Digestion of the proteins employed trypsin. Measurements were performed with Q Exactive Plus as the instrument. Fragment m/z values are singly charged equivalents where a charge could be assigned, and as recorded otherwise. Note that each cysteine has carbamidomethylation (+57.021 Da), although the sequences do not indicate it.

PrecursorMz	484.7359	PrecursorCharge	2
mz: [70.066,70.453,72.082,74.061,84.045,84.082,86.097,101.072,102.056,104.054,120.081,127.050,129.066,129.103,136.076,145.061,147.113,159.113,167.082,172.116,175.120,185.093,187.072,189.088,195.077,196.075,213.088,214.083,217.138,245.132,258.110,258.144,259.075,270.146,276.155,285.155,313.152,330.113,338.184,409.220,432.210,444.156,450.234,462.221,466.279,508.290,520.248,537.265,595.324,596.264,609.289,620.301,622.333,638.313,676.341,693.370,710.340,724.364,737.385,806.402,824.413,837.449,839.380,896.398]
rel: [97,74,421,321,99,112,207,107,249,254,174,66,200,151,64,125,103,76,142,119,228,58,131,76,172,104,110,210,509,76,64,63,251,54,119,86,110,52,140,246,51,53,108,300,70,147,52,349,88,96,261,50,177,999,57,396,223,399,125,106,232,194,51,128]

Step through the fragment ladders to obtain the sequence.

The neutral mass calculated from the precursor m/z 484.7359 and charge 2+ is 967.457 Da.

y-ion series, C-terminus onward, starting at 19.018 (water plus a proton):
y1 175.120: +156.102 = R
y(n) 450.234: +275.114 = a gap that fits F + Q, or K + M(+15.99) (order open)
y(n) 537.265: +87.031 = S
y(n) 638.313: +101.048 = T
y(n) 737.385: +99.072 = V
y(n) 824.413: +87.028 = S
Gap between the last y ion and the whole peptide (MH+): 144.05 = a gap that fits G + S (order open)

In the b series, reading runs from the N-terminus and begins at a proton (1.007):
b(n) 145.061: +144.054 = a gap that fits G + S (order open)
b(n) 432.210: +287.149 = a gap that fits M + R (order open)

The steps fix <144.054>SVTS<275.114>R, where a mass stands for residues that they leave open.

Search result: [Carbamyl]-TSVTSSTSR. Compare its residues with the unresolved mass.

Gap 144.054 -> [Carbamyl]-T (144.053)
Gap 275.114 -> STS (275.112)
The whole peptide comes to 967.457 Da, against 967.457 measured.

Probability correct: 0.90
Identified fragments: {"y6": 638.313, "imm V": 72.082, "y5": 537.265, "imm T": 74.061, "y8": 824.413, "y1": 175.120, "b2-H2O": 214.083, "b1": 145.061, "y7": 737.385, "b3-H2O": 313.152, "y4": 450.234, "y8-H2O": 806.402, "b4": 432.210, "y6-H2O": 620.301}